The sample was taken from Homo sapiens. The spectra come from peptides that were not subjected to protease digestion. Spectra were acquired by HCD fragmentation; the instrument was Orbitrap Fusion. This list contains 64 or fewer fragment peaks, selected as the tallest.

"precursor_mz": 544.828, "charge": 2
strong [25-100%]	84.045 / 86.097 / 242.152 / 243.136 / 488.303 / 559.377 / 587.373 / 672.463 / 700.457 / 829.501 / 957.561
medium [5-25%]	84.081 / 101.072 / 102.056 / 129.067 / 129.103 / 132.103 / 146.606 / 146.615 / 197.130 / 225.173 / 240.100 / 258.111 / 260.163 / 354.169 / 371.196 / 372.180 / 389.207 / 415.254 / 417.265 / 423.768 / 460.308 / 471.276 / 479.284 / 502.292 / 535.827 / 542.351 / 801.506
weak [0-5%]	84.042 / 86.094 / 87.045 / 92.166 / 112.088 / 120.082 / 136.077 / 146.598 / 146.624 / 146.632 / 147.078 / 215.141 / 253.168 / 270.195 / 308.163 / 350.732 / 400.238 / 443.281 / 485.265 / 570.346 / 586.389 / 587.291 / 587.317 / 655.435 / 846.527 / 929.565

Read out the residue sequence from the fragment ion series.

The precursor is at m/z 544.828, its charge is 2+, and its neutral mass is 1087.641 Da.

y ions, from the C-terminus, starting at water plus a proton (19.018):
y1 132.103: +113.085 = L/I
y2 260.163: +128.060 = Q
y3 389.207: +129.044 = E
y4 502.292: +113.085 = L/I
Gap from the last y ion to MH+: 586.36 = a stretch of undetermined residues

b series, read from the N-terminus, beginning at a proton (1.007):
b2 270.195: +269.188 = a mass that would fit L/I + R
b3 417.265: +147.070 = F
b4 488.303: +71.038 = A
b5 587.373: +99.070 = V
b6 700.457: +113.084 = L/I
b7 829.501: +129.044 = E
b8 957.561: +128.060 = Q
Gap from the last b ion to MH+ - H2O: 113.08 = L/I

That gives {269.188}FAVLEQL; these steps do not settle the rest. L stands for leucine or isoleucine, which have the same mass.

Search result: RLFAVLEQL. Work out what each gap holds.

269.188 Da is RL, whose residues add up to 269.185.
The peptide's calculated mass is 1087.639 Da.

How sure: very strong, 99%
Ion assignments: 84.045 is Imm-E-H2O, 86.097 is Imm-L/I, 101.072 is Imm-Q, 102.056 is Imm-E, 112.088 is Imm-R-NH3, 120.082 is Imm-F, 132.103 is y1, 240.100 is internal-EQ-H2O, 242.152 is y2-H2O, 243.136 is y2-NH3, 253.168 is b2-NH3, 258.111 is internal-EQ, 260.163 is y2, 270.195 is b2, 350.732 is b6(2+), 371.196 is y3-H2O, 372.180 is y3-NH3, 389.207 is y3, 400.238 is b3-NH3, 415.254 is b7(2+), 417.265 is b3, 460.308 is a4, 471.276 is b4-NH3, 479.284 is b8(2+), 485.265 is y4-NH3, 488.303 is b4, 502.292 is y4, 535.827 is prec-H2O(2+), 559.377 is a5, 570.346 is b5-NH3, 587.373 is b5, 672.463 is a6, 700.457 is b6, 801.506 is a7, 829.501 is b7, 929.565 is a8, 957.561 is b8